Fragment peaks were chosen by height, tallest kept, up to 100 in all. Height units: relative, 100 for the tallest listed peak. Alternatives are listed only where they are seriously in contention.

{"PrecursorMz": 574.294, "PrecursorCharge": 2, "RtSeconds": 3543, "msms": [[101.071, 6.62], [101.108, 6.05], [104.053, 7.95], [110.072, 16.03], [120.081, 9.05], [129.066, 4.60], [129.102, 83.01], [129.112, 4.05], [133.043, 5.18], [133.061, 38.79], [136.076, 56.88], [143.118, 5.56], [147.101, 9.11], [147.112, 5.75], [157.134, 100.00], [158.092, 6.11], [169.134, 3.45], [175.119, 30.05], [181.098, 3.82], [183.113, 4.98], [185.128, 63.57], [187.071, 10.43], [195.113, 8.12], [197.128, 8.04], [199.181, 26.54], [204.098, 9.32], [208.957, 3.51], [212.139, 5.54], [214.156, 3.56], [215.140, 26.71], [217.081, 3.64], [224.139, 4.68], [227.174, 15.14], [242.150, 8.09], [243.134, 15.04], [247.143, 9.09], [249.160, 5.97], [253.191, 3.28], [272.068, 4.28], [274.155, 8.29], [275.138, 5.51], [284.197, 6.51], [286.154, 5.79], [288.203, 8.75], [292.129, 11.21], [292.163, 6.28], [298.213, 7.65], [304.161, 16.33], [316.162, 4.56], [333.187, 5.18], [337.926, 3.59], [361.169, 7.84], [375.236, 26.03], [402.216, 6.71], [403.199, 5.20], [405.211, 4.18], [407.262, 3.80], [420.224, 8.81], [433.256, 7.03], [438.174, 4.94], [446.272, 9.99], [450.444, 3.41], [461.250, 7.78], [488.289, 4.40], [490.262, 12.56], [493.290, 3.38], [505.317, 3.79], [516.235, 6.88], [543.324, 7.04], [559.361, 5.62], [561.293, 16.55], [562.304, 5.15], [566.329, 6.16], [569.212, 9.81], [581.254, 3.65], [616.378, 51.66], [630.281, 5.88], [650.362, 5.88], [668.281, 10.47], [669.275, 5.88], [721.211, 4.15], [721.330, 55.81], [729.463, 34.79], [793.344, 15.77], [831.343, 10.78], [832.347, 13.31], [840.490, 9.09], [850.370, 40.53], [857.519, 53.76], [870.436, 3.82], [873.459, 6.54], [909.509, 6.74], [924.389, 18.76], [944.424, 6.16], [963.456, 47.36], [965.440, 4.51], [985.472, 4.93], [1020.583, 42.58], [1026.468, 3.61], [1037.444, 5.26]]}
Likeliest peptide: AILEC[Carbamidomethyl]ADSLR
Match confidence: firm
PTMs: carbamidomethylation on C5 | Monoisotopic mass: 1146.5703 Da | Intensity explained: 31% | Protein: Flagellar associated protein (CHLRE_09g387689v5, A0A2K3DDV4) | Protein positions: 1113-1122 | Measured neutral mass: 1146.573 Da | Residues whose order the peaks leave open: A1-I2
Annotated peaks: 175.119 y1, 288.203 y2, 375.236 y3, 490.262 y4, 561.293 y5, 721.330 y6, 361.169 y6 2+, 850.370 y7, 963.456 y8, 185.128 b2, 298.213 b3, 158.092 y1-NH3, 157.134 a2, 129.112 R immonium, 133.043 C(cam) immonium
Looks chimeric with: KYQIGLLSAR, 2+, precursor 574.84. Ions: 333.187 y3, 420.224 b3, 446.272 y4, 616.378 y6, 729.463 y7, 857.519 y8, 1020.583 y9

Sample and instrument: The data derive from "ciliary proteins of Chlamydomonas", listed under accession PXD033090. The sample analysed here came from Chlamydomonas reinhardtii. The digestion used trypsin. MS2 spectra: HCD, acquired on Q Exactive HF.